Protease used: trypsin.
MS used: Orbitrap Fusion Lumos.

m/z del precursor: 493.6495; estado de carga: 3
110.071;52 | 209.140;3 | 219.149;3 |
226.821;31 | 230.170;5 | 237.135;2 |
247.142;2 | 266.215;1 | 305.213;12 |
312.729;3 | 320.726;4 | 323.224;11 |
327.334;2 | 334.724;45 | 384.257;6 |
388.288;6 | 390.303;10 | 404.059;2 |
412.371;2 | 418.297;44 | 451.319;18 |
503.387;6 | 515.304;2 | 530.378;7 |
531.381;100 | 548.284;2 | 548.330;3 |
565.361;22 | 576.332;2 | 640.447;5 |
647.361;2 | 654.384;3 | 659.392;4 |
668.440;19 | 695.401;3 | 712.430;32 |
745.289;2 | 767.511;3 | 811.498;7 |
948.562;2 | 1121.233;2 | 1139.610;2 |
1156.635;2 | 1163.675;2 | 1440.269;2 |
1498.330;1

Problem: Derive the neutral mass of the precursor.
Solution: Subtract 1.00728 from the m/z and multiply the result by 3: 1477.927 Da.

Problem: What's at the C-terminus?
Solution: Lysine, i.e. K.

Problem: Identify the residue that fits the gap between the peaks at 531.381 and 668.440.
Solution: Between the peaks lies a gap of 137.059, matching histidine (H), for which the residue mass is 137.059.

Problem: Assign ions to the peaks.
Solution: 451.319: y1 | 565.361: y2 | 712.430: y3 | 811.498: y4 | 948.562: y5 | 418.297: b1 | 531.381: b2 | 668.440: b3 | 334.724: b3++ | 767.511: b4 | 384.257: b4++ | 548.330: y2-NH3 | 695.401: y3-NH3 | 390.303: a1 | 503.387: a2 | 640.447: a3 | 209.140: internal HV-CO | 219.149: internal VF-CO | 237.135: internal HV | 247.142: internal VF | 110.071: imm. H | 305.213: cleaved tag

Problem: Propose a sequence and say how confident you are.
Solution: [TMTpro]-IIHVFNK[TMTpro]
Confidence: secure, 99%